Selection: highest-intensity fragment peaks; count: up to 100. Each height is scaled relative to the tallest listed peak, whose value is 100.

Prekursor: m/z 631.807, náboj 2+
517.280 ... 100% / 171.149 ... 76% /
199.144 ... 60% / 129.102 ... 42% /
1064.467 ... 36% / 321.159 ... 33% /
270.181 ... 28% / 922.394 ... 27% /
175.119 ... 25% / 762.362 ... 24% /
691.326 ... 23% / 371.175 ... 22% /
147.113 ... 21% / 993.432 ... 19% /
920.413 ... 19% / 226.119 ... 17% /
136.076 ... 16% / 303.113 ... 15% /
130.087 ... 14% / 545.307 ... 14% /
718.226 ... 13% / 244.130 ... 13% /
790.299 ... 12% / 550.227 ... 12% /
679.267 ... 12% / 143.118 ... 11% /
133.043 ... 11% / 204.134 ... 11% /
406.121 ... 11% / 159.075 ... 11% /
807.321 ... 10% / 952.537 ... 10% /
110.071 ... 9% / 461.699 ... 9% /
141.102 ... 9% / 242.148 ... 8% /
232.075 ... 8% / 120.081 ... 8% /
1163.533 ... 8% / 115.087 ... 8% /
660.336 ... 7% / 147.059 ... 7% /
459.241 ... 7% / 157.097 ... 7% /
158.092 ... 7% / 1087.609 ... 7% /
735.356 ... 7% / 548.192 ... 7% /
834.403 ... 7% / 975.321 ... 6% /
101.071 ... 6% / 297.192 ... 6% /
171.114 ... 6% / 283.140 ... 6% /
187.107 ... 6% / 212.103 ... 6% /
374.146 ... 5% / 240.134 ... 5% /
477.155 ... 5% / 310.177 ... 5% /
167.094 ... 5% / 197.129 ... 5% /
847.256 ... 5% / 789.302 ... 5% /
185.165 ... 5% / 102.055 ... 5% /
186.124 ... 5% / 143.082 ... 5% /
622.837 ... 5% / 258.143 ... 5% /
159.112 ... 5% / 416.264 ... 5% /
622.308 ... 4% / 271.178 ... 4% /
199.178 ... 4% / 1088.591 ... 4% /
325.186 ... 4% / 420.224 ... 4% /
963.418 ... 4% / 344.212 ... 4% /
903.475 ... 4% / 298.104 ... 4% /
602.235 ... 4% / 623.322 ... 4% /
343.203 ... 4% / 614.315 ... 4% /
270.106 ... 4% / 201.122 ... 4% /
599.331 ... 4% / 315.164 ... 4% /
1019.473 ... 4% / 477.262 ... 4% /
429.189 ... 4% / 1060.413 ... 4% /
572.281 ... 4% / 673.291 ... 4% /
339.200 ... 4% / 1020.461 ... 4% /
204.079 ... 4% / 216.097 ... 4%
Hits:
1) VGSVLQEGC[Carbamidomethyl]E[Carbamidomethyl]K - 70%
2) something else - 30%
Ion assignments: immonium Q = 101.071 | immonium E = 102.055 | a2 = 129.102 | y1-17 = 130.087 | immonium C(cam) = 133.043 | y1 = 147.113 | b2 = 157.097 | b3-18 = 226.119 | b3 = 244.130 | y2-18 = 315.164 | b4-18 = 325.186 | b4 = 343.203 | y4 = 550.227 | y5 = 679.267 | y6-17 = 790.299 | y6 = 807.321 | y7 = 920.413 | y8 = 1019.473 | y10 = 1163.533

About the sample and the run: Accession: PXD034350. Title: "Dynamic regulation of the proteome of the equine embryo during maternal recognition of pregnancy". Material from Equus caballus was analysed. Conditions of this sample: material: embryo (conceptus). For digestion, trypsin was used. Setup: Q Exactive HF, HCD.